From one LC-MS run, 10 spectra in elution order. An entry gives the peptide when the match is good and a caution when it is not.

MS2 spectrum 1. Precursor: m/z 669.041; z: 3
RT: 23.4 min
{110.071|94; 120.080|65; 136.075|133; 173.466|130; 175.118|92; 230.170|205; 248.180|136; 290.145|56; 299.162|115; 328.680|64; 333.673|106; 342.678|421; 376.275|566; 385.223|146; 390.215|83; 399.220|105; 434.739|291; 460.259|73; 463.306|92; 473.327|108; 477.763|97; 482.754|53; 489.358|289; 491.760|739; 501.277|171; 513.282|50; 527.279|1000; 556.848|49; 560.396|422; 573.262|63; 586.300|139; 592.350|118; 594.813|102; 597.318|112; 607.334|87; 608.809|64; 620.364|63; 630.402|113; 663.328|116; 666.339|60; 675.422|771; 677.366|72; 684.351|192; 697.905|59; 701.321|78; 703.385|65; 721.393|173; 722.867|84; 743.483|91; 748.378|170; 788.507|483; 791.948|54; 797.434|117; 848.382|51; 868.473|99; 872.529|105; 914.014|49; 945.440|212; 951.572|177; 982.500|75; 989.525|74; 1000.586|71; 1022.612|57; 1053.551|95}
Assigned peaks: y1 +K(tmt) at 376.275, y2 +I at 489.358, y3 +A at 560.396, y4 +D at 675.422, y5 +I at 788.507, y6 +Y at 951.572, y7 +A at 1022.612, b2 +(tmt)-TE at 460.259, b3 +H at 597.318, b3²⁺ at 299.162, b4 +S at 684.351, b4²⁺ at 342.678, b5 +I at 797.434, b5²⁺ at 399.220, b6 +A at 868.473, b6²⁺ at 434.739, b7²⁺ +N at 491.760, b8 +A at 1053.551, b8²⁺ at 527.279, b9²⁺ +Y at 608.809, b11²⁺ +ID at 722.867, b4-H2O at 666.339, b4-H2O²⁺ at 333.673, b5-H2O²⁺ at 390.215, b7-H2O²⁺ at 482.754, immonium H at 110.071, immonium Y at 136.075, whole tag at 230.170
Possible identities:
1. (tmt)-TEHSIANAYIDAIK(tmt) isolated at M+1, probability 99%

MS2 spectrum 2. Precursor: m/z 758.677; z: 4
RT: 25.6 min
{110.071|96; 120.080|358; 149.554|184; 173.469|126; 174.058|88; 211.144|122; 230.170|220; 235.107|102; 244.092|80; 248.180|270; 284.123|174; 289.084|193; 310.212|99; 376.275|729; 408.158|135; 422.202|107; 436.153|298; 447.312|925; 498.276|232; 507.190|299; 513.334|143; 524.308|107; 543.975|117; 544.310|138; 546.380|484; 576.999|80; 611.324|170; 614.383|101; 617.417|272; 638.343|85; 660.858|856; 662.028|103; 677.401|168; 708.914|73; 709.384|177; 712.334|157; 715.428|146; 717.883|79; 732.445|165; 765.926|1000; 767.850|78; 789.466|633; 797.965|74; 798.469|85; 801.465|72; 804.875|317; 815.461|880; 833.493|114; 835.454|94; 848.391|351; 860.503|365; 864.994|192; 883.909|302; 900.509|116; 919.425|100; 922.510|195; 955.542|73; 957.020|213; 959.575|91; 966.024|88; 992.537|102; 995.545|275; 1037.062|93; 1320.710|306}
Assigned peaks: y1 +K(tmt) at 376.275, y2 +A at 447.312, y3 +V at 546.380, y4 +A at 617.417, y5 +D at 732.445, y6 +G at 789.466, y7 +A at 860.503, y8 +V at 959.575, b7 at 995.545, b7²⁺ at 498.276, b9²⁺ +PE at 611.324, b10 +V at 1320.710, b10²⁺ at 660.858, b11²⁺ +P at 709.384, b12²⁺ +L at 765.926, b13²⁺ +V at 815.461, b14²⁺ +V at 864.994, b15²⁺ +D at 922.510, b16²⁺ +S at 966.024, b18²⁺ +AA at 1037.062, b16-H2O²⁺ at 957.020, b17-H2O²⁺ at 992.537, internal PL at 211.144, internal AGD at 244.092, internal VPL at 310.212, internal PLVVD at 524.308, immonium H at 110.071, whole tag at 230.170
Possible identities:
1. (tmt)-GH(cam)QVSTVPEVPLVVDSAAVAGDAVAK(tmt), probability 65%

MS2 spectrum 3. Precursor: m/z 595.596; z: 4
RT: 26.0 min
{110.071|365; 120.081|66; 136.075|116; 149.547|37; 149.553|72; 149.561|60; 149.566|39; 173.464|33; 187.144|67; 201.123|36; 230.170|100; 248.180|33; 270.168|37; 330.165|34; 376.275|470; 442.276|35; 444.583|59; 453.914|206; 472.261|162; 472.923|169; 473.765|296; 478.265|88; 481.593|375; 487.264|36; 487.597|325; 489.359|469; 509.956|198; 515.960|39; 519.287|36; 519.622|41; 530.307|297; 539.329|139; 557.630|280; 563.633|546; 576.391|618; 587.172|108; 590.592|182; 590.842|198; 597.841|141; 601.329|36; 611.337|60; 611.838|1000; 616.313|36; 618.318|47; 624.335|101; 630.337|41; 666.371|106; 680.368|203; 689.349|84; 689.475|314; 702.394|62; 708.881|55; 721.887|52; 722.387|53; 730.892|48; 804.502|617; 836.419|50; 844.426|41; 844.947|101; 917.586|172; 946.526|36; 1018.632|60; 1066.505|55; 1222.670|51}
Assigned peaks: y1 +K(tmt) at 376.275, y2 +L at 489.359, y3 +S at 576.391, y4 +L at 689.475, y5 +D at 804.502, y6 +I at 917.586, y7 +T at 1018.632, b4 at 946.526, b4²⁺ at 473.765, b5²⁺ +L at 530.307, b6 +Y at 1222.670, b6²⁺ at 611.838, b7²⁺ +H at 680.368, b7³⁺ at 453.914, b8²⁺ +T at 730.892, b8³⁺ at 487.597, b10²⁺ +ID at 844.947, b10³⁺ at 563.633, b11³⁺ +L at 601.329, b12³⁺ +S at 630.337, b8-H2O²⁺ at 721.887, prec-H2O⁴⁺ at 590.592, prec-NH3⁴⁺ at 590.842, internal LS at 201.123, internal TID at 330.165, immonium H at 110.071, immonium Y at 136.075, whole tag at 230.170, b8-H2O²⁺ 13C at 722.387
Possible identities:
1. (tmt)-DK(tmt)EDLYHTIDLSLK(tmt) isolated at M+2, probability 99%

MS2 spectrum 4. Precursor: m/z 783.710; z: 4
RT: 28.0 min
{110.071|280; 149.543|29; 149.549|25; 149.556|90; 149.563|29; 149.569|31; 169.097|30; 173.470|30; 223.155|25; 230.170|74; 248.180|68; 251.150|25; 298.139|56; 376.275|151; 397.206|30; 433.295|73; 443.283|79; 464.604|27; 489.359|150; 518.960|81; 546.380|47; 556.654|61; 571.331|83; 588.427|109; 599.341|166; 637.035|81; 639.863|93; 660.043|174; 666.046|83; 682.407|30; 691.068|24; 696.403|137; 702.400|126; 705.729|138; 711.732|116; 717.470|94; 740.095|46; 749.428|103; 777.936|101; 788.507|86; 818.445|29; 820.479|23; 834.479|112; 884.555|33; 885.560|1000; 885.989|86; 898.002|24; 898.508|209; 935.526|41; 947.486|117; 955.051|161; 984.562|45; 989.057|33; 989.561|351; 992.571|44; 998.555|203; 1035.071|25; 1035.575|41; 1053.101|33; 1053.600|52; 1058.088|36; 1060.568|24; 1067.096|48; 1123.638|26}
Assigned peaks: y1 +K(tmt) at 376.275, y2 +L at 489.359, y3 +V at 588.427, y4 +E at 717.470, y5 +A at 788.507, y6 +P at 885.560, y16²⁺ at 1053.101, y16³⁺ at 702.400, b3 +(tmt)-GVG at 443.283, b7²⁺ at 571.331, b8²⁺ +H at 639.863, b9²⁺ +I at 696.403, b9³⁺ at 464.604, b10²⁺ +Y at 777.936, b10³⁺ at 518.960, b11²⁺ +L at 834.479, b11³⁺ at 556.654, b12²⁺ +Q at 898.508, b12³⁺ at 599.341, b13²⁺ +L at 955.051, b13³⁺ at 637.035, b14³⁺ +S at 666.046, b15²⁺ +H at 1067.096, b15³⁺ at 711.732, b16²⁺ +L at 1123.638, b16³⁺ at 749.428, b14-H2O²⁺ at 989.561, b15-H2O²⁺ at 1058.088, internal PA at 169.097, internal HI-CO at 223.155, internal HI at 251.150, internal PAE at 298.139, internal PAEV at 397.206, immonium H at 110.071, whole tag at 230.170, y16²⁺ 13C at 1053.600
Possible identities:
1. (tmt)-GVGPEK(tmt)DHIYLQLSHLPAEVLK(tmt) isolated at M+1, probability 99%

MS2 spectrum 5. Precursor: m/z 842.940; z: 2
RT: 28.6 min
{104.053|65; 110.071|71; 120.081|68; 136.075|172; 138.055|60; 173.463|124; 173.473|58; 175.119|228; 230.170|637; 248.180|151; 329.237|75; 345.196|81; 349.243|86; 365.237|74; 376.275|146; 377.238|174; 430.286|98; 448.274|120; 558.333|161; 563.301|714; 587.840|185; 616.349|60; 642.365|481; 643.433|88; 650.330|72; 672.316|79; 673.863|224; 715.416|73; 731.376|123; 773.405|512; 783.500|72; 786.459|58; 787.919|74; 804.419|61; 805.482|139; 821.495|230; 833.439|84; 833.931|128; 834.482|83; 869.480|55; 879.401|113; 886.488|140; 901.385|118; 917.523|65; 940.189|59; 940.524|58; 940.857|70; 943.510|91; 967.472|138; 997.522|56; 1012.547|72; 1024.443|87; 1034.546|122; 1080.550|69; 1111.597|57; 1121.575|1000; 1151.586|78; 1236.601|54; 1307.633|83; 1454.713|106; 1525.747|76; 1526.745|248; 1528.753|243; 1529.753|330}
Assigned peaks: y1 +R at 175.119, y10 at 1121.575, y11 +D at 1236.601, y12 +A at 1307.633, b1 +(tmt)-F at 377.238, b2 +A at 448.274, b3 +D at 563.301, b7 at 967.472, b8 +I at 1080.550, b9 +A at 1151.586, a1 at 349.243, prec-H2O²⁺ at 833.439, prec-NH3²⁺ at 833.931, immonium M at 104.053, immonium F at 120.081, immonium Y at 136.075, whole tag at 230.170
Possible identities:
1. (tmt)-FADPSGYIAMVQR isolated at M+1, probability 98%

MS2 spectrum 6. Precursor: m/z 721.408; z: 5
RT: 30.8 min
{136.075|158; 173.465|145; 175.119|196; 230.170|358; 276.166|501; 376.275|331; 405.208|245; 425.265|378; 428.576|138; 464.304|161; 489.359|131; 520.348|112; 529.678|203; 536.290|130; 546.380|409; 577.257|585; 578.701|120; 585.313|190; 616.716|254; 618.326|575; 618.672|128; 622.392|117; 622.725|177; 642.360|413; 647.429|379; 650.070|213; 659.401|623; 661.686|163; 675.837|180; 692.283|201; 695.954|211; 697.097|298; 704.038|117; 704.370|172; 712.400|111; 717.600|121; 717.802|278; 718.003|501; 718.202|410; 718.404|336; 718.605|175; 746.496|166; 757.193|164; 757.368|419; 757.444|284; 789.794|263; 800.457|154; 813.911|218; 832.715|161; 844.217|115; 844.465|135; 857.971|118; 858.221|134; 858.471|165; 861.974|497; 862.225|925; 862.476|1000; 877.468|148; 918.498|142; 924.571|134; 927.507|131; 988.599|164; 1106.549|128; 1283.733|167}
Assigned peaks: y1 +R at 175.119, y2 +T at 276.166, y3 +E at 405.208, y5 +GD at 577.257, y6 +N(deam) at 692.283, y9²⁺ +SVK(tmt) at 618.326, y10²⁺ +D at 675.837, y11²⁺ +Y at 757.368, y12²⁺ +L at 813.911, y17²⁺ at 1106.549, y20³⁺ +ALK(tmt) at 918.498, b3²⁺ +(tmt)-FK(tmt)D at 425.265, b6²⁺ +ALK(tmt) at 695.954, b6³⁺ at 464.304, b8³⁺ +PV at 529.678, b9³⁺ +F at 578.701, b10²⁺ +N at 924.571, b10³⁺ at 616.716, b11²⁺ +Q at 988.599, b11³⁺ at 659.401, b12³⁺ +L at 697.097, b14³⁺ +YD at 789.794, prec-H2O⁵⁺ at 717.600, prec-NH3⁵⁺ at 717.802, immonium Y at 136.075, whole tag at 230.170, prec-NH3⁵⁺ 13C at 718.003, prec-NH3⁵⁺ 13C2 at 718.202, prec-NH3⁵⁺ 13C3 at 718.404
Possible identities:
1. (tmt)-FK(tmt)DALK(tmt)PVFNQLYDSVK(tmt)N(deam)GDETR isolated at M+1, probability 90%

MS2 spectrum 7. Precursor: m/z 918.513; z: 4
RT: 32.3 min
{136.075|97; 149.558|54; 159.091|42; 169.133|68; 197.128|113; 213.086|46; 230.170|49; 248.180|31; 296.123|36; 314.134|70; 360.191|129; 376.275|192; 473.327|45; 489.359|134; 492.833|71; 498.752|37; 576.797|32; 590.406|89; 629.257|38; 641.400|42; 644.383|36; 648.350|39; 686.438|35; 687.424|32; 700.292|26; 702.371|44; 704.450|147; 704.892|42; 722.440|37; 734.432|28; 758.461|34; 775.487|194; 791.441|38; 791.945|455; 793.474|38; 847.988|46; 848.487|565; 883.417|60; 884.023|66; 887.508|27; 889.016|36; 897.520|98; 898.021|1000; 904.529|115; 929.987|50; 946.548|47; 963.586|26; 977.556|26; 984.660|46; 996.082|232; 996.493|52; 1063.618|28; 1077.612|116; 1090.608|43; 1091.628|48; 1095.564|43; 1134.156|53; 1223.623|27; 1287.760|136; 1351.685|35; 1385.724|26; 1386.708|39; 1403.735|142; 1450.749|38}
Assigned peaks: y1 +K(tmt) at 376.275, y2 +L at 489.359, y3 +T at 590.406, y4 +N at 704.450, y5 +A at 775.487, y6 +E at 904.529, y7 +W at 1090.608, y10 +PDT at 1403.735, y10²⁺ at 702.371, b5 at 984.660, b5²⁺ at 492.833, b8²⁺ +PAE at 641.400, b10²⁺ +GE at 734.432, b11²⁺ +D at 791.945, b12²⁺ +L at 848.487, b13²⁺ +V at 898.021, b14²⁺ +P at 946.548, b15²⁺ +V at 996.082, b16²⁺ +Y at 1077.612, b17²⁺ +I at 1134.156, y4-H2O at 686.438, y4-NH3 at 687.424, y5-NH3 at 758.461, y6-NH3 at 887.508, y10-H2O at 1385.724, y10-NH3 at 1386.708, y14-NH3²⁺ at 929.987, b13-H2O²⁺ at 889.016, internal VP-CO at 169.133, internal VP at 197.128, internal PD at 213.086, internal PDT-H2O at 296.123, internal PDT at 314.134, internal PVY at 360.191, internal PDTWE at 629.257, internal PDTWEA at 700.292, immonium Y at 136.075, immonium W at 159.091, whole tag at 230.170
Possible identities:
1. (tmt)-QVGLK(tmt)PAEGEDLVPVYIPDTWEANTLK(tmt) isolated at M+1, probability 99%

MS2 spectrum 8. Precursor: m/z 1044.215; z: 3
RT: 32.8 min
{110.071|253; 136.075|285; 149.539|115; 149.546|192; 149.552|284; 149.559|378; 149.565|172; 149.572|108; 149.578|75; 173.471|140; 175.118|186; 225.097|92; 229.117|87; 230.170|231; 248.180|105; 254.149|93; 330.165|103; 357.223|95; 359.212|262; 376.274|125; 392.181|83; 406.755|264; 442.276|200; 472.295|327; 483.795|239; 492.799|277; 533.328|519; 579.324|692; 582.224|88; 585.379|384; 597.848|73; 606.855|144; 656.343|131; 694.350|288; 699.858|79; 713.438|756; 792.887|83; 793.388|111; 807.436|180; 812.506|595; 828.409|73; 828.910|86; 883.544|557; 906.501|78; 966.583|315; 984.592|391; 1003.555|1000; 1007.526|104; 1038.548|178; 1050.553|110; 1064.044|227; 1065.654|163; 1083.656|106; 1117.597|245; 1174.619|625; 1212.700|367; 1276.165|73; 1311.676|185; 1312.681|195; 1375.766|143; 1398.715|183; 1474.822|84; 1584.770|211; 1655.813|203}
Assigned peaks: y1 +R at 175.118, y4 +YLQ at 579.324, y5 +D at 694.350, y6 +I at 807.436, y7 +V at 906.501, y8 +P at 1003.555, y9 +N at 1117.597, y10 +G at 1174.619, y11 +H at 1311.676, y11²⁺ at 656.343, y12 +S at 1398.715, y12²⁺ at 699.858, y14 +GE at 1584.770, y14²⁺ at 792.887, y15 +A at 1655.813, y15²⁺ at 828.409, b1 +(tmt)-E at 359.212, b2 +I at 472.295, b3 +I at 585.379, b4 +Q at 713.438, b5 +V at 812.506, b6 +A at 883.544, b7 +T at 984.592, b8 +V at 1083.656, b9 +E at 1212.700, b10 +Y at 1375.766, b11 +V at 1474.822, b18²⁺ at 1064.044, b22²⁺ at 1276.165, b7-H2O at 966.583, b8-H2O at 1065.654, internal SH at 225.097, internal VE at 229.117, internal TVE at 330.165, internal VEY at 392.181, immonium H at 110.071, immonium Y at 136.075, whole tag at 230.170, y14²⁺ 13C at 793.388, y15²⁺ 13C at 828.910, y11 13C at 1312.681
Possible identities:
1. (tmt)-EIIQVATVEYVAGESHGNPVIDYLQR isolated at M+1, probability 99%

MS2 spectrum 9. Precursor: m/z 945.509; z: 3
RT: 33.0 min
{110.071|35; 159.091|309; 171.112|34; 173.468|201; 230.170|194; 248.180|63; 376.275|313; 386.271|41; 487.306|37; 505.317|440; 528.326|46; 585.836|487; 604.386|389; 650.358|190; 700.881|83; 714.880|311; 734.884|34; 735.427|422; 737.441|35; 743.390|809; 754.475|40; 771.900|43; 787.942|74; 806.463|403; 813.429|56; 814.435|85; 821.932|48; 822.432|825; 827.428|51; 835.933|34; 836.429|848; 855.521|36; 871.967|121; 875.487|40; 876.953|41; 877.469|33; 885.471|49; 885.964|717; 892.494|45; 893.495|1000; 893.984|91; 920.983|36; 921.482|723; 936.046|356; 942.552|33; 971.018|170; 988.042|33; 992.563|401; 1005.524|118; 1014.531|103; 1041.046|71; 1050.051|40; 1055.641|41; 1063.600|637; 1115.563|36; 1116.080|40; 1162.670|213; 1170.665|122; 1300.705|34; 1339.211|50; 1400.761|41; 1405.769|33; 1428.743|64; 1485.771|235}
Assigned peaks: y1 +K(tmt) at 376.275, y2 +E at 505.317, y3 +V at 604.386, y4 +M at 735.427, y5 +A at 806.463, y6 +S at 893.495, y7 +V at 992.563, y8 +A at 1063.600, y9 +V at 1162.670, y11 +GW at 1405.769, b1 +(tmt)-R at 386.271, b5 at 754.475, b6 +T at 855.521, b7 +S at 942.552, b8 +L at 1055.641, b8²⁺ at 528.326, b9 +D at 1170.665, b9²⁺ at 585.836, b10²⁺ +E at 650.358, b11 +E at 1428.743, b11²⁺ at 714.880, b12 +G at 1485.771, b12²⁺ at 743.390, b13²⁺ +W at 836.429, b14²⁺ +V at 885.964, b15²⁺ +A at 921.482, b16²⁺ +V at 971.018, b17²⁺ +S at 1014.531, b18²⁺ +A at 1050.051, b19²⁺ +M at 1115.563, y2-H2O at 487.306, y6-H2O at 875.487, b13-H2O²⁺ at 827.428, b14-H2O²⁺ at 876.953, b17-H2O²⁺ at 1005.524, b18-H2O²⁺ at 1041.046, a11 at 1400.761, internal VA at 171.112, immonium W at 159.091, whole tag at 230.170
Possible identities:
1. (tmt)-RAPTVTSLDEEGWVAVSAMVEK(tmt) isolated at M+1, probability 99%

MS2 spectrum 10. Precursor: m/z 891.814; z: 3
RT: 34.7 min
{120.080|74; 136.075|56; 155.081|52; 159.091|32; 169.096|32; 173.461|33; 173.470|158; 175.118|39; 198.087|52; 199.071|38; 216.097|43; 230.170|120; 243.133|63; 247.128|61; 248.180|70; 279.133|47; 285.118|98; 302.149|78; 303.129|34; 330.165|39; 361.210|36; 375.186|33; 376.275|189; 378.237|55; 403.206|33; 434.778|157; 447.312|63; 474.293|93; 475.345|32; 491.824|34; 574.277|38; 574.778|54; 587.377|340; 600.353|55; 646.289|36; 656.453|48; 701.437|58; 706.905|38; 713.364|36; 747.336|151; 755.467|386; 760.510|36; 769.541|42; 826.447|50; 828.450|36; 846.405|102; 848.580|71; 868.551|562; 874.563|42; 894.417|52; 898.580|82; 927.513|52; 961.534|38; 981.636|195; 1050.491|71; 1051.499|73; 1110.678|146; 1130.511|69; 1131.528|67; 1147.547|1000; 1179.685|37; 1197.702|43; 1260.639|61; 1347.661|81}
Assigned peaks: y1 +R at 175.118, y3 +NN at 403.206, y5 +NE at 646.289, y6 +T at 747.336, y7 +V at 846.405, y9 +GF at 1050.491, y10 +P at 1147.547, y10²⁺ at 574.277, y11 +L at 1260.639, y12 +S at 1347.661, b1 +(tmt)-M at 361.210, b2 +I at 474.293, b3 +I at 587.377, b5 +PA at 755.467, b6 +I at 868.551, b7 +I at 981.636, b8 +E at 1110.678, b9 +S at 1197.702, y10-NH3 at 1130.511, internal PG at 155.081, internal PA at 169.096, internal SQ-H2O at 198.087, internal SQ at 216.097, internal IE at 243.133, internal SQS-H2O at 285.118, internal PGF at 302.149, internal SQS at 303.129, internal IES at 330.165, immonium F at 120.080, whole tag at 230.170, y10²⁺ 13C at 574.778, y9 13C at 1051.499
Possible identities:
1. (tmt)-MIIPAIIESQSLPGFVTNENNR isolated at M+1, probability 99%

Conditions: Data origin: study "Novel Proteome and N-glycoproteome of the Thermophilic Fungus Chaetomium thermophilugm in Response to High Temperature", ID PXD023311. The material is from Thermochaetoides thermophila. Sample details: strain: CGMCC 3.17990; material: mycelium; medium: CCM medium; time: 3 days growth; temperature: 30, 50 and 55 °C mixed in one TMT set; fraction: 2. Proteins were subjected to digestion with trypsin. Mass spectrometer Q Exactive Plus, fragmentation HCD.